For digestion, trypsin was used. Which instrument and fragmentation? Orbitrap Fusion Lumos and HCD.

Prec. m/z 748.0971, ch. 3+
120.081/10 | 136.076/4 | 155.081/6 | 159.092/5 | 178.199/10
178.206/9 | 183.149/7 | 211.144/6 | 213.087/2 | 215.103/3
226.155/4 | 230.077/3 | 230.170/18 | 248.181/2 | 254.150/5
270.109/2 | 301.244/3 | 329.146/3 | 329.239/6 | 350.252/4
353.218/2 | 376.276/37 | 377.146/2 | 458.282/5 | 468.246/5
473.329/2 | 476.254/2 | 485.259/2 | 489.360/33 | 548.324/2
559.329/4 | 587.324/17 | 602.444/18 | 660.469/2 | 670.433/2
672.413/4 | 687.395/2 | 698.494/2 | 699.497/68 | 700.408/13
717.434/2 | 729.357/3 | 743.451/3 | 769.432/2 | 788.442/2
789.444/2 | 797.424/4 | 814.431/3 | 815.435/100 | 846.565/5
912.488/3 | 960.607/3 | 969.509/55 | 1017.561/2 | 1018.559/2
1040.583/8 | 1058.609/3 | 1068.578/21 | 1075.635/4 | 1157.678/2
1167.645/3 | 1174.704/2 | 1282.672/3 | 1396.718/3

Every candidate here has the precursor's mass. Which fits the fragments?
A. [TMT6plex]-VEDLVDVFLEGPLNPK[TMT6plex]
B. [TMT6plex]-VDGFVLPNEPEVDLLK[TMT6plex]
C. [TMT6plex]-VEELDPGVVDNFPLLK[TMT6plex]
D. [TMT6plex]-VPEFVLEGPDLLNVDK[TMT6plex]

C.

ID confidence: 99%
Identified fragments:
y1	376.276
y2	489.360
y3	602.444
y4	699.497
y4^2	350.252
y5	846.565
y6	960.607
y7	1075.635
y8	1174.704
b1	329.239
b2	458.282
b3	587.324
b4	700.408
b5	815.435
b6	912.488
b7	969.509
b8	1068.578
b9	1167.645
b10	1282.672
b11	1396.718
y7-NH3	1058.609
y8-NH3	1157.678
b5-H2O	797.424
a1	301.244
a3	559.329
a4	672.413
a8	1040.583
int. PG	155.081
int. PL-CO	183.149
int. PL	211.144
int. DP	213.087
int. VD	215.103
int. DN	230.077
int. PGV	254.150
int. DPG	270.109
int. VDN	329.146
int. PGVV	353.218
int. DNF	377.146
int. PGVVD	468.246
imm. F	120.081
cleaved tag	230.170